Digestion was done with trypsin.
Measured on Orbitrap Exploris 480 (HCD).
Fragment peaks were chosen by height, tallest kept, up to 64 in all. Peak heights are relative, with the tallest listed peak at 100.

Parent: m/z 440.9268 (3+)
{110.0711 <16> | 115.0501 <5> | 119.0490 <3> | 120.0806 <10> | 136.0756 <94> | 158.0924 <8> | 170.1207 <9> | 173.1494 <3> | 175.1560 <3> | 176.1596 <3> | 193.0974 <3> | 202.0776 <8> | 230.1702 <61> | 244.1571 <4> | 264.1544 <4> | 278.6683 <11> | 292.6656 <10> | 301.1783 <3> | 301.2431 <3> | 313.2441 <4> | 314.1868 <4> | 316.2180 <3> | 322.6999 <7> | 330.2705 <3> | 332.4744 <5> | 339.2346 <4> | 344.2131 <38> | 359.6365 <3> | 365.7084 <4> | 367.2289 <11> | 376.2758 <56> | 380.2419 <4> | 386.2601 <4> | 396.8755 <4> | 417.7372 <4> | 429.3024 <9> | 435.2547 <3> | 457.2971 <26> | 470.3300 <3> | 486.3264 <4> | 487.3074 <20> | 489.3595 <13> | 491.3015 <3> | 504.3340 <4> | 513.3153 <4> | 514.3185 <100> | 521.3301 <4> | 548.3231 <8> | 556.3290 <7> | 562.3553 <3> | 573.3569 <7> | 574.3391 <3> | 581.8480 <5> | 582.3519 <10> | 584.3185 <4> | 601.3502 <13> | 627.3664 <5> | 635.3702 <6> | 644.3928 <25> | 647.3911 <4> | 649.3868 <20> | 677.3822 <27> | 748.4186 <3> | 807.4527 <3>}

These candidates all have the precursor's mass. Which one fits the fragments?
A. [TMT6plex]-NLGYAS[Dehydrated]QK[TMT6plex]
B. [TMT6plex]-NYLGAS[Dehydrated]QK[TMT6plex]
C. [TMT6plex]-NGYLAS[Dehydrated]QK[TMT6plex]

A, that is, [TMT6plex]-NLGYAS[Dehydrated]QK[TMT6plex].

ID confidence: 90%
Explained peaks: imm Y 136.08; cleaved tag 230.17; y(2)-NH3^2+ 244.16; y(3)-NH3^2+ 278.67; y(4)-NH3^2+ 314.19; a(1) 316.22; y(4)^2+ 322.70; b(1) 344.21; y(1) 376.28; a(2) 429.30; precursor-NH3^3+ 435.25; b(2) 457.30; a(3) 486.33; y(2)-NH3 487.31; y(2) 504.33; b(3) 514.32; y(3)-NH3 556.33; y(3) 573.36; y(4)-NH3 627.37; y(4) 644.39; a(4) 649.39; b(4) 677.38; b(5) 748.42; y(5) 807.45